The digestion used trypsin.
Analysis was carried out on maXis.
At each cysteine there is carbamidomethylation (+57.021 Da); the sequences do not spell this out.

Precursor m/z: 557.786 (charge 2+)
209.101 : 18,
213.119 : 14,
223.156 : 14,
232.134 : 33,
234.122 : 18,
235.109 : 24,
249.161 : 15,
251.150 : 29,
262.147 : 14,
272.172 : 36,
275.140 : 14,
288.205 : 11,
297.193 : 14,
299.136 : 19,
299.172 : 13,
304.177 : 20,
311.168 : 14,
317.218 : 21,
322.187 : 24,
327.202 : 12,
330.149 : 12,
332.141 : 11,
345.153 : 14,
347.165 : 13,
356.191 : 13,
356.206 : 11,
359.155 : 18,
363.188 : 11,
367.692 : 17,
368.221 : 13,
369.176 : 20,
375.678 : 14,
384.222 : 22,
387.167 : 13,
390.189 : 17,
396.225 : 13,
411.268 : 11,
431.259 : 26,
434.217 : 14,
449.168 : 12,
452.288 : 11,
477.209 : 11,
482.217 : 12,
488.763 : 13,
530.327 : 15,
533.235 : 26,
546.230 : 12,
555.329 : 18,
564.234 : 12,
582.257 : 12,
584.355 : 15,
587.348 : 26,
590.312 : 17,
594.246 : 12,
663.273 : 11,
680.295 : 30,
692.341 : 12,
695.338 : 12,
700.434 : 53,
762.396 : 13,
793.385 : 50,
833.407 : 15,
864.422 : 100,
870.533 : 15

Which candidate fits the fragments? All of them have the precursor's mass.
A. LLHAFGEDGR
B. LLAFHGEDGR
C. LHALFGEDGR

C fits best. b and y ions matched: 3 for A, 2 for B and 7 for C.

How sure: 99%
Peak identities: 223.16 = a2, 251.15 = b2, 304.18 = b3-H2O, 322.19 = b3, 332.14 = y6-NH3^2, 347.17 = y3, 449.17 = internal-FGED, 533.24 = y5, 663.27 = y6-NH3, 680.30 = y6, 793.39 = y7, 864.42 = y8